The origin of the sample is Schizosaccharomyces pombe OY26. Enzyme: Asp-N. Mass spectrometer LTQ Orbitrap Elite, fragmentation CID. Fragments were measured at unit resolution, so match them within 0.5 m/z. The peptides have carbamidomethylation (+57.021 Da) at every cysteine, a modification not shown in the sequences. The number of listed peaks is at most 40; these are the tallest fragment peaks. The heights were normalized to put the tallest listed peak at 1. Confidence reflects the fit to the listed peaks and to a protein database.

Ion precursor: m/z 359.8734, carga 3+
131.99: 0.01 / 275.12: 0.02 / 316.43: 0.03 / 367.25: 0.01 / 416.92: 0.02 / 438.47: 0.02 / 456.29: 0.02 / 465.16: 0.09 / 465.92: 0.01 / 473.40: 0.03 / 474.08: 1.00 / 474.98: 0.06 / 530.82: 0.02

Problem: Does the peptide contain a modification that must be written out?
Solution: Modifications to report: none.

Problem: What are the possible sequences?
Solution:
  DSKFVRVNL 99%

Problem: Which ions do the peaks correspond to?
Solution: b8 3+ 316.43 | b7 2+ 416.92 | y7 2+ 438.47 | b8-H2O 2+ or b8-NH3 2+ 465.16 | b8 2+ 474.08

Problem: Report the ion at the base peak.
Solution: m/z 474.08 is due to b8 2+, that is, the first 8 residues (DSKFVRVN), charge 2+.

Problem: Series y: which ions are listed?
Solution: y7.